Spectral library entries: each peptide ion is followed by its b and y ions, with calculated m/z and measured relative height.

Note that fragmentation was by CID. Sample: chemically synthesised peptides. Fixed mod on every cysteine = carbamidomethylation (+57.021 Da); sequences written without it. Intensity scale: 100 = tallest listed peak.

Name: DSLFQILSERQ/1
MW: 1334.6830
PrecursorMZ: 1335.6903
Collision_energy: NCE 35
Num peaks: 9
632.336 1 y5
704.361 2 b6
745.420 2 y6
817.445 2 b7
873.479 2 y7
1020.547 6 y8
1133.631 5 y9
1189.621 42 b10
1220.663 100 y10

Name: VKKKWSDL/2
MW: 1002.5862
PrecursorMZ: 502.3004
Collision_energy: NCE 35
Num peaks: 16
228.171 15 b2
247.129 4 y2
334.161 1 y3
356.266 4 b3
379.240 3 b6++
388.719 5 y6++
436.753 100 b7++
452.766 31 y7++
484.361 20 b4
520.240 6 y4
648.335 16 y5
670.440 4 b5
757.472 5 b6
776.430 71 y6
872.499 2 b7
904.525 2 y7

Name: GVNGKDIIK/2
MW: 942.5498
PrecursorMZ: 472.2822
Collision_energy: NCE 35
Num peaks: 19
147.113 10 y1
157.097 6 b2
228.632 1 b5++
260.197 7 y2
271.140 3 b3
328.162 3 b4
337.216 2 y6++
342.687 1 b7++
373.281 25 y3
394.237 100 y7++
443.771 6 y8++
456.257 4 b5
488.308 8 y4
571.283 25 b6
616.403 5 y5
673.424 28 y6
684.367 15 b7
787.467 47 y7
797.452 34 b8

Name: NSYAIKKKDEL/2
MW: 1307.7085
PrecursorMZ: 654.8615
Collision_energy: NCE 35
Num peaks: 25
202.082 4 b2
261.145 2 y2
316.684 2 y5++
339.184 3 b6++
365.146 27 b3
403.232 1 b7++
436.183 34 b4
437.274 5 y7++
467.279 7 b8++
472.792 8 y8++
504.266 19 y4
524.793 24 b9++
549.267 12 b5
554.324 28 y9++
589.314 100 b10++
597.840 67 y10++
632.361 52 y5
760.456 32 y6
805.457 15 b7
873.540 33 y7
933.552 10 b8
944.578 40 y8
1048.579 23 b9
1107.641 10 y9
1177.621 4 b10

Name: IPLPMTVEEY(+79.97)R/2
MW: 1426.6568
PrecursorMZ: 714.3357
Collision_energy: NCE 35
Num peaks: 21
211.144 6 b2
324.228 9 b3
418.149 17 y2
438.679 1 y6++
504.199 3 y7++
547.191 6 y3
552.321 47 b5
609.267 32 y9++
653.369 2 b6
657.794 45 y10++
676.234 16 y4
752.438 3 b7
775.302 9 y5
876.350 18 y6
881.480 4 b8
1007.390 7 y7
1010.523 12 b9
1104.443 100 y8
1217.527 28 y9
1253.552 3 b10
1314.580 2 y10

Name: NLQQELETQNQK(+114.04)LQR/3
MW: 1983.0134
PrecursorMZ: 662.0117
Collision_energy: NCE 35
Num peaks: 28
228.134 10 b2
303.178 6 y2
329.703 1 y4++
356.193 12 b3
393.733 1 y5++
416.262 9 y3
450.754 8 y6++
484.251 4 b4
514.783 3 y7++
565.307 21 y8++
613.294 8 b5
629.829 24 y9++
686.371 32 y10++
726.378 4 b6
750.892 40 y11++
784.887 2 b12++
786.458 4 y5
814.921 93 y12++
841.429 1 b13++
855.421 5 b7
878.950 100 y13++
900.501 6 y6
905.458 2 b14++
935.492 1 y14++
956.468 1 b8
1028.560 1 y7
1084.527 1 b9
1129.607 2 y8

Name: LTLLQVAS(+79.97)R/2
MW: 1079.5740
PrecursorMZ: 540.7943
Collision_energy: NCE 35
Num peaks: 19
175.119 11 y1
215.139 25 b2
320.644 2 y5++
328.223 26 b3
342.117 17 y2
377.186 3 y6++
413.154 71 y3
433.728 46 y7++
441.307 50 b4
484.252 31 y8++
512.223 100 y4
569.366 38 b5
640.281 20 y5
668.434 36 b6
739.471 17 b7
753.365 65 y6
866.450 61 y7
906.470 4 b8
967.497 6 y8

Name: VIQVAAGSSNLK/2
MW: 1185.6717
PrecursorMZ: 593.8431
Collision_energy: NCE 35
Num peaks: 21
213.160 6 b2
260.197 3 y2
341.218 31 b3
374.240 18 y3
440.287 22 b4
461.272 22 y4
487.767 47 y10++
511.324 39 b5
544.309 4 y11++
548.304 25 y5
582.361 69 b6
605.325 100 y6
639.382 20 b7
676.362 70 y7
726.414 18 b8
747.400 55 y8
813.446 8 b9
846.468 38 y9
927.489 4 b10
974.527 23 y10
1040.573 13 b11

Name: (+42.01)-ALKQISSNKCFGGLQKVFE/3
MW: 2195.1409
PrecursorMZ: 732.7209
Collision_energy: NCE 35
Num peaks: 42
227.139 1 b2
242.150 7 b4++
295.129 27 y2
325.679 1 y5++
355.234 8 b3
382.221 1 y6++
394.197 2 y3
439.243 2 y8++
442.745 3 b8++
483.293 15 b4
506.793 2 b9++
512.777 1 y9++
522.292 11 y4
586.808 6 b10++
592.792 3 y10++
596.377 25 b5
650.351 19 y5
656.840 5 y11++
660.342 7 b11++
683.409 48 b6
688.853 3 b12++
713.861 9 y12++
717.364 7 b13++
757.377 12 y13++
763.435 6 y6
770.441 4 b7
773.906 4 b14++
800.893 40 y14++
820.456 11 y7
837.935 24 b15++
857.435 39 y15++
877.478 30 y8
884.484 6 b8
901.983 45 b16++
921.464 52 y16++
951.517 100 b17++
985.512 14 y17++
1012.579 12 b9
1024.546 29 y9
1042.054 1 y18++
1184.577 11 y10
1546.805 1 b14

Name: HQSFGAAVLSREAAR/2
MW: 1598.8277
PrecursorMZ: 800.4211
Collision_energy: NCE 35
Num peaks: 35
266.125 33 b2
317.193 48 y3
353.157 10 b3
401.730 14 y7++
446.236 33 y4
456.240 10 b9++
486.783 14 y9++
499.756 5 b10++
500.225 14 b4
522.301 14 y10++
550.812 19 y11++
557.247 10 b5
577.807 5 b11++
602.337 14 y5
624.346 33 y12++
628.284 29 b6
642.328 10 b12++
667.862 52 y13++
677.847 29 b13++
689.369 24 y6
699.321 48 b7
713.365 43 b14++
731.892 86 y14++
901.521 14 y8
911.473 29 b9
972.559 24 y9
998.505 10 b10
1043.596 10 y10
1100.617 24 y11
1154.607 24 b11
1247.686 19 y12
1283.649 86 b12
1334.718 43 y13
1354.686 10 b13
1425.723 100 b14

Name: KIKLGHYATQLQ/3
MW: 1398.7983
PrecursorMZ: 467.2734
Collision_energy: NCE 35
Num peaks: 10
147.076 12 y1
260.160 6 y2
339.227 1 b6++
420.758 1 b7++
456.277 12 b8++
459.227 1 y8++
506.801 1 b9++
570.830 27 b10++
627.372 100 b11++
636.359 4 y11++